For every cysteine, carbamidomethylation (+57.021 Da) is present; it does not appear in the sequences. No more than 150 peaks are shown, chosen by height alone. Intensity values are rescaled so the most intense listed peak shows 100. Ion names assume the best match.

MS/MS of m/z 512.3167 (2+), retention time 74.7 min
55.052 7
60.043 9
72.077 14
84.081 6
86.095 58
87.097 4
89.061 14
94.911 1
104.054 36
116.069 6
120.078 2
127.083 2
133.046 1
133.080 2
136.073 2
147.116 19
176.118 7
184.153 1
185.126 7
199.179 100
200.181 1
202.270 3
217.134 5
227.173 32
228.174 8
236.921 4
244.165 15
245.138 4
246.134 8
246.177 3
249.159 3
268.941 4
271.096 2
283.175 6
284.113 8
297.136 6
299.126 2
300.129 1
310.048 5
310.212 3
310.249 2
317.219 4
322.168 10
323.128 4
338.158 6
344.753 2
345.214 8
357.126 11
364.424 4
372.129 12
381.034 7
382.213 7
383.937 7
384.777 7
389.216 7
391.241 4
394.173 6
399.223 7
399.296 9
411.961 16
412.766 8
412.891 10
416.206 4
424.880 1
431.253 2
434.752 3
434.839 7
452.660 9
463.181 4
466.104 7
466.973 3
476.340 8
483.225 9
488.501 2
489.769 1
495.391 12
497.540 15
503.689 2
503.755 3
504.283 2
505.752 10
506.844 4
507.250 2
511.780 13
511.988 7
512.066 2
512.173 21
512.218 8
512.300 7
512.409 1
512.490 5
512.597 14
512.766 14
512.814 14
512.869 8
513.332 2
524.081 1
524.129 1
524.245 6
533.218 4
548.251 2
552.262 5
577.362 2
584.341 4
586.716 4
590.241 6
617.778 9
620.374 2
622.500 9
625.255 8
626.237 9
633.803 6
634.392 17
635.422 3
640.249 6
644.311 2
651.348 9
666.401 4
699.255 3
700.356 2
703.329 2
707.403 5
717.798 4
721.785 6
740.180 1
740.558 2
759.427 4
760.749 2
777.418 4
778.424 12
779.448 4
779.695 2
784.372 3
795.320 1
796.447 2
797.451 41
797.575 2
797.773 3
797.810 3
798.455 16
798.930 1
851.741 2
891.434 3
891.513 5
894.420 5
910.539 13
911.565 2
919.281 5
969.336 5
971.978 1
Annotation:
ion	m/z
imm K-NH3	84.081
imm L/I	86.095
imm L/I+i	87.097
imm F	120.078
imm Y	136.073
a(2)	199.179
a(2)+i	200.181
b(2)	227.173
b(2)+i	228.174
y(2)	246.177
y(3)	317.219
internal-GFLA	389.216
y(7)²⁺	399.223
y(5)	577.362
y(6)	634.392
b(6)	707.403
y(7)	797.451
y(8)	910.539
Proposed sequence: LLYGFLAVK, probability 0.98
Formula: C52H82N10O11
Monoisotopic mass: 1022.6165 Da
Precursor mass error: +2.3 ppm
Backbone bonds with an ion: 6 of 8
From protein: Uncharacterized protein (L484_013084, W9RQ59)
Precursor neutral mass: 1022.619 Da

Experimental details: Sample: Morus alba. Sample conditions: material: suspension culture cells; extract: total protein, phenol extraction, tryptic digest; time: 72 h. Digestion was done with trypsin. Instrument: 6550 iFunnel Q-TOF LC/MS, CID.